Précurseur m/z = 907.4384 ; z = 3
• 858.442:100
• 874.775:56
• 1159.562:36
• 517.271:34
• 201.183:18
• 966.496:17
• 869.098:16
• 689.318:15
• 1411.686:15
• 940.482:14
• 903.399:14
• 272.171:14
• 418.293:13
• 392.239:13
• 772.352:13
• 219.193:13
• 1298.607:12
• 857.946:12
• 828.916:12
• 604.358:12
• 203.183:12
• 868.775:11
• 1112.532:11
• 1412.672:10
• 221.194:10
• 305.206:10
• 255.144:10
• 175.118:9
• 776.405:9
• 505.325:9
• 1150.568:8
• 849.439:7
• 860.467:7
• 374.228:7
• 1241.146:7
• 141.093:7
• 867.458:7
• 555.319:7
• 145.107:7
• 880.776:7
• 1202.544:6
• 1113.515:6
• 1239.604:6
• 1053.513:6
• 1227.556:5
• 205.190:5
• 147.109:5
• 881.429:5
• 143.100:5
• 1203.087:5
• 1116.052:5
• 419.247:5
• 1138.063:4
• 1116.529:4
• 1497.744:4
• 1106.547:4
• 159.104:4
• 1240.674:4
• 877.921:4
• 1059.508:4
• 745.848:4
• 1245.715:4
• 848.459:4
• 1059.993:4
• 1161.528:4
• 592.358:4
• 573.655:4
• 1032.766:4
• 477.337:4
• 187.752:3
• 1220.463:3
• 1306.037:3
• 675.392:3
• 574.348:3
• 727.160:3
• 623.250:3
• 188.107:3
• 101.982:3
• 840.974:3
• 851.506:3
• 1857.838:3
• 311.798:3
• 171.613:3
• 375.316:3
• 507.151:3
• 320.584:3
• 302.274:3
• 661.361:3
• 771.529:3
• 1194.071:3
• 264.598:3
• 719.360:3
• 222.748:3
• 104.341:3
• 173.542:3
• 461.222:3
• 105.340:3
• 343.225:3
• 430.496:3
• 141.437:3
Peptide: [iTRAQ8plex]-SISTSADGTYK[iTRAQ8plex]MT[Phospho]GDTGSPR
ID confidence: almost certain
Alternatives: none
Share of listed intensity explained: 30%
Organism: Phaeodactylum tricornutum
Precursor neutral mass: 2719.293 Da
Peak labels:
ion	m/z
y1+	175.118
y2-NH3+	255.144
y2+	272.171
b1+	392.239
a2+	477.337
b2+	505.325
y5+	517.271
b3-H2O+	574.348
b3+	592.358
b4-H2O+	675.392
y7+	689.318
y8-H3PO4+	772.352
y13-H3PO4++	828.916
b11++	860.467
precursor-H3PO4+++	874.775
y9-H3PO4+	903.399
b7+	966.496
y18-H3PO4++	1059.508
b9-H2O+	1106.547
y19-H3PO4++	1116.052

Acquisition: The sample was sourced from Phaeodactylum tricornutum. The protein sample was treated with trypsin for digestion. Acquisition instrument: LTQ Orbitrap Velos.